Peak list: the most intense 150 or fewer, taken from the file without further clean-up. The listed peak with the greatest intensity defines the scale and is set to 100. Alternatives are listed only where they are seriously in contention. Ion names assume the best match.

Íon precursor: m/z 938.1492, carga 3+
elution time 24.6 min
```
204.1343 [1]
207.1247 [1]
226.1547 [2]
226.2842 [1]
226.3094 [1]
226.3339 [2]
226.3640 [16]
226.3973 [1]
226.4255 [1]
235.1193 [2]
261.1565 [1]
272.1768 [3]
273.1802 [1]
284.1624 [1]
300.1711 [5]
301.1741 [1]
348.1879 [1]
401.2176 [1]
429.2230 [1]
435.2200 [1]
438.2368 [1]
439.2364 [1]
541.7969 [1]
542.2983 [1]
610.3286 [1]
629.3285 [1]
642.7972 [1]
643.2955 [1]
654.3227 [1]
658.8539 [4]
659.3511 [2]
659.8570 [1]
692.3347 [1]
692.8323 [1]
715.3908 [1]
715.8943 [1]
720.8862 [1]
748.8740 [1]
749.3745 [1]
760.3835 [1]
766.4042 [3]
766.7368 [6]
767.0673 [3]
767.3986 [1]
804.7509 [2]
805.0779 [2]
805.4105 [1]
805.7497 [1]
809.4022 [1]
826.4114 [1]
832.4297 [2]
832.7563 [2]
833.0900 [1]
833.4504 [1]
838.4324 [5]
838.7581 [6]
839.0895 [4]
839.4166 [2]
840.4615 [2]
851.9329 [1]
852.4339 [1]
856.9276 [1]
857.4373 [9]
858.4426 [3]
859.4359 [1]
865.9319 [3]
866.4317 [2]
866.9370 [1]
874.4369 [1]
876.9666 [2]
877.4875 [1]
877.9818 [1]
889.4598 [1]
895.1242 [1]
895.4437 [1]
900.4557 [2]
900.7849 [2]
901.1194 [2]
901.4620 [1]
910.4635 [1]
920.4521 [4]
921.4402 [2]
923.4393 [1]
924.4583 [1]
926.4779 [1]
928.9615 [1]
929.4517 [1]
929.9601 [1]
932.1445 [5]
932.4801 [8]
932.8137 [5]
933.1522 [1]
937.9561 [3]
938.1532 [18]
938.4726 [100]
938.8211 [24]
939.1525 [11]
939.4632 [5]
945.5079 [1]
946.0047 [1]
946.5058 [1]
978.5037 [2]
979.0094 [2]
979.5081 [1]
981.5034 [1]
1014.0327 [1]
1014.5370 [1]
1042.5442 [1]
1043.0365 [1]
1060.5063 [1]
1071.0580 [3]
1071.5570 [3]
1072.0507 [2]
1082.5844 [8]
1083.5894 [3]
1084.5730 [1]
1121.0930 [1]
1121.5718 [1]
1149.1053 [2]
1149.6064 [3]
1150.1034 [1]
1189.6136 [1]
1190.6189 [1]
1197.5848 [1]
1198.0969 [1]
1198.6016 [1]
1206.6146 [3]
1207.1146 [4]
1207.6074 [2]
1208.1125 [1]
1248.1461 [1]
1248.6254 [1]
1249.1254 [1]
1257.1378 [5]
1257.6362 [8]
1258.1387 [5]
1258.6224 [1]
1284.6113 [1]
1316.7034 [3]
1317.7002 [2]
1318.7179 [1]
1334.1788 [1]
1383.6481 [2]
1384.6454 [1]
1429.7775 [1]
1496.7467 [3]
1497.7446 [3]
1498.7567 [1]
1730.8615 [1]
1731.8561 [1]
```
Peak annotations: [(204.1343, "y2 +GK"), (261.1565, "y3 +G"), (348.1879, "y4 +S"), (435.2200, "y5 +S"), (760.3835, "y8 +PVE"), (857.4373, "y9 +P"), (429.2230, "y9++"), (1082.5844, "y11 +PK"), (541.7969, "y11++"), (610.3286, "y12++ +H"), (1316.7034, "y13 +P"), (658.8539, "y13++"), (1429.7775, "y14 +L"), (715.3908, "y14++"), (833.4504, "y16++ +HV"), (876.9666, "y17++ +S"), (945.5079, "y18++ +H"), (1014.0327, "y19++ +H"), (1042.5442, "y20++ +G"), (1071.0580, "y21++ +G"), (1149.1053, "y23++ +GV"), (1206.6146, "y24++ +N[Deamidated]"), (804.7509, "y24+++"), (1257.1378, "y25++ +T"), (838.4324, "y25+++"), (900.4557, "y26+++ +W"), (300.1711, "b2 +LW"), (401.2176, "b3 +T"), (923.4393, "b9"), (1060.5063, "b10 +H"), (642.7972, "b12++ +SH"), (1383.6481, "b13 +V"), (692.3347, "b13++"), (1496.7467, "b14 +L"), (748.8740, "b14++"), (1730.8615, "b16 +PH"), (865.9319, "b16++"), (978.5037, "b18++ +PK"), (1189.6136, "b22++"), (1248.1461, "y25-H2O++"), (1248.6254, "y25-NH3++"), (654.3227, "b6-H2O"), (856.9276, "b16-H2O++"), (272.1768, "a2"), (895.4437, "a9"), (932.1445, "prec-H2O+++"), (938.1532, "prec+++"), (207.1247, "PH-CO internal"), (226.1547, "PK internal"), (235.1193, "PH internal"), (273.1802, "a2 isotope"), (301.1741, "b2 isotope"), (542.2983, "y11++ isotope"), (643.2955, "b12++ isotope"), (659.3511, "y13++ isotope"), (659.8570, "y13++ 2nd isotope"), (692.8323, "b13++ isotope"), (715.8943, "y14++ isotope"), (749.3745, "b14++ isotope"), (805.0779, "y24+++ isotope"), (805.4105, "y24+++ 2nd isotope"), (805.7497, "y24+++ 3rd isotope"), (858.4426, "y9 isotope"), (866.4317, "b16++ isotope"), (866.9370, "b16++ 2nd isotope"), (900.7849, "y26+++ isotope"), (901.1194, "y26+++ 2nd isotope"), (901.4620, "y26+++ 3rd isotope"), (932.4801, "prec-H2O+++ isotope"), (932.8137, "prec-H2O+++ 2nd isotope"), (933.1522, "prec-H2O+++ 3rd isotope"), (946.0047, "y18++ isotope"), (946.5058, "y18++ 2nd isotope"), (979.0094, "b18++ isotope"), (979.5081, "b18++ 2nd isotope"), (1014.5370, "y19++ isotope"), (1071.5570, "y21++ isotope"), (1072.0507, "y21++ 2nd isotope"), (1083.5894, "y11 isotope"), (1149.6064, "y23++ isotope"), (1150.1034, "y23++ 2nd isotope"), (1207.1146, "y24++ isotope"), (1207.6074, "y24++ 2nd isotope"), (1208.1125, "y24++ 3rd isotope"), (1249.1254, "y25-NH3++ isotope"), (1257.6362, "y25++ isotope"), (1258.1387, "y25++ 2nd isotope"), (1317.7002, "y13 isotope"), (1384.6454, "b13 isotope"), (1497.7446, "b14 isotope"), (1498.7567, "b14 2nd isotope"), (1731.8561, "b16 isotope")]
ID: LWTN[Deamidated]GVGGHHSHVLPHPKPPVESSGGK (confidence 0.99)
Error: +1.9 ppm
Explained intensity: 47%
Cleavages seen: 21 of 26
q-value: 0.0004
Protein: Insulin receptor substrate 1 (IRS1, P35568)
Location: 698-724
Organism: Homo sapiens
Precursor neutral mass: 2811.426 Da

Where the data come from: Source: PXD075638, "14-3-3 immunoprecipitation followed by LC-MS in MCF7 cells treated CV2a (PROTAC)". The material is from Homo sapiens. Conditions of this sample: strain: MCF7; material: cells; extract: pan-14-3-3 immunoprecipitation. The proteins underwent trypsin digestion. Note that the data were acquired on Orbitrap Exploris 480 with HCD fragmentation.